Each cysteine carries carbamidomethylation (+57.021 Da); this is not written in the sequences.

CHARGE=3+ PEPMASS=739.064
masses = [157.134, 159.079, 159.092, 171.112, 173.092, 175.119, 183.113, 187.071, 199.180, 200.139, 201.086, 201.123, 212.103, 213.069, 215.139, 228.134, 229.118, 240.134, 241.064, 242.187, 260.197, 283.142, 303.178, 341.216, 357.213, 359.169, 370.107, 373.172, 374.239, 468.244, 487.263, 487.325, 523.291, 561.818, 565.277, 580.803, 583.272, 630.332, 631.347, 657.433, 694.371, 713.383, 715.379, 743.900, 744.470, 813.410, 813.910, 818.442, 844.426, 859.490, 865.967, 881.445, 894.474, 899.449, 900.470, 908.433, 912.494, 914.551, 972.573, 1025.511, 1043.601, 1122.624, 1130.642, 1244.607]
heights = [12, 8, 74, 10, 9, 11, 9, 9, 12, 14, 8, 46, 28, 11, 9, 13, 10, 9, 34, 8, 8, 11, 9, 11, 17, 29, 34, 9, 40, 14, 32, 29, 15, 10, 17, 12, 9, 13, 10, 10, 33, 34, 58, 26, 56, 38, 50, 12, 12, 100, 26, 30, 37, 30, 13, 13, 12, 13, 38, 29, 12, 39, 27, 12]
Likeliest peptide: DIKPNFPSWSALDSGLLNLK (confidence 99%)
Modifications: none
Formula: C102H159N25O30
Monoisotopic mass: 2214.1685 Da
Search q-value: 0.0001
From protein: PiggyBac transposable element-derived protein 1 (PGBD1, Q96JS3)
Location: 394-413
Species: Homo sapiens
Observed mass: 2214.170 Da
Residues whose order the peaks leave open: D1-I2, P4-F6, P7-W9, G15-L16, L19-K20
Fragment matches: immonium W (159.092), internal GL (171.112), internal LN-28 (200.139), a2 (201.123), internal PN (212.103), internal LN (228.134), b2 (229.118), y2-18 (242.187), y2 (260.197), internal LLN (341.216), b3 (357.213), internal PNF (359.169), internal LDSG (373.172), y3 (374.239), internal KPNF (487.263), y4 (487.325), y6 (657.433), b6 (715.379), y7 (744.470), y8 (859.490), y9 (972.573), y10 (1043.601), y11 (1130.642)

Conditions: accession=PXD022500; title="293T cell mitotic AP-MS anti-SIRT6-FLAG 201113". The sample material stems from Homo sapiens. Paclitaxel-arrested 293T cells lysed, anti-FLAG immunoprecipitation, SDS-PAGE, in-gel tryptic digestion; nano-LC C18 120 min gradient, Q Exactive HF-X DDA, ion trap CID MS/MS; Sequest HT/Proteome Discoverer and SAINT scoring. Sample details: strain: HEK293T; material: cells; treatment: paclitaxel (mitotic arrest); time: mitosis; medium: DMEM with 10% fetal bovine serum; extract: anti-FLAG immunoprecipitation, in-gel digest. Digestion: trypsin. Peptide fragmentation: HCD.